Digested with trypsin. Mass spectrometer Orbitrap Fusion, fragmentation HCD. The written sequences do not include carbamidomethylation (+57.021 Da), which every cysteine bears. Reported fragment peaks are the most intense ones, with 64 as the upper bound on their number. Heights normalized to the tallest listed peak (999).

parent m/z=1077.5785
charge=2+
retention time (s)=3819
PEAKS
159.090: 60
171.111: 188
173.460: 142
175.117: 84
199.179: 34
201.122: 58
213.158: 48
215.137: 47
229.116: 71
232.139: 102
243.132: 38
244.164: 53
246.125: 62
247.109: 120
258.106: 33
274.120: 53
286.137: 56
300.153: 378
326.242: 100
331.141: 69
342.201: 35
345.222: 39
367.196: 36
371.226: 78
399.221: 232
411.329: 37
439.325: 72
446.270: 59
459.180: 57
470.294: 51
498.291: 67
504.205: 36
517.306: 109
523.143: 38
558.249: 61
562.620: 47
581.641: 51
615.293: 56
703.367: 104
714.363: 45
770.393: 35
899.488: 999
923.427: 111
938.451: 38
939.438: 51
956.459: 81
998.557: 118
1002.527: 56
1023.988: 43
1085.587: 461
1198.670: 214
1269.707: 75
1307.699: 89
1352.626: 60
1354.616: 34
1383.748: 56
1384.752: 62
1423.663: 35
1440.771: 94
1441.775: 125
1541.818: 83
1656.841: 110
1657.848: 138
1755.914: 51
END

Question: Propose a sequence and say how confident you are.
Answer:
1. GLEVVDTGNAISVPVGEATLGR | 99%

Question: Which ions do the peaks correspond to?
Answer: b2 at 171.111 | y1 at 175.117 | int. IS at 201.122 | int. TL at 215.137 | int. EV at 229.116 | y2 at 232.139 | int. LE at 243.132 | int. GEA at 258.106 | int. VGE at 286.137 | b3 at 300.153 | int. LEV at 342.201 | y3 at 345.222 | a4 at 371.226 | b4 at 399.221 | y4 at 446.270 | a5 at 470.294 | b5 at 498.291 | y5 at 517.306 | y7 at 703.367 | b7 at 714.363 | y9 at 899.488 | b10-H2O at 938.451 | b10-NH3 at 939.438 | b10 at 956.459 | y10 at 998.557 | y11 at 1085.587 | y12 at 1198.670 | y13 at 1269.707 | y14 at 1383.748 | y14 isotope at 1384.752 | y15 at 1440.771 | y15 isotope at 1441.775 | y16 at 1541.818 | y17 at 1656.841 | y17 isotope at 1657.848 | y18 at 1755.914

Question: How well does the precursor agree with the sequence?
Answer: theoretical_mz=1077.5737; error=+4.5 ppm.

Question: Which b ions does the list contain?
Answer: b2, b3, b4, b5, b7 and b10.

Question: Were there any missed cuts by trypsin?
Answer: None were missed.

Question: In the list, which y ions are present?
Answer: y1, y2, y3, y4, y5, y7, y9, y10, y11, y12, y13, y14, y15, y16, y17 and y18.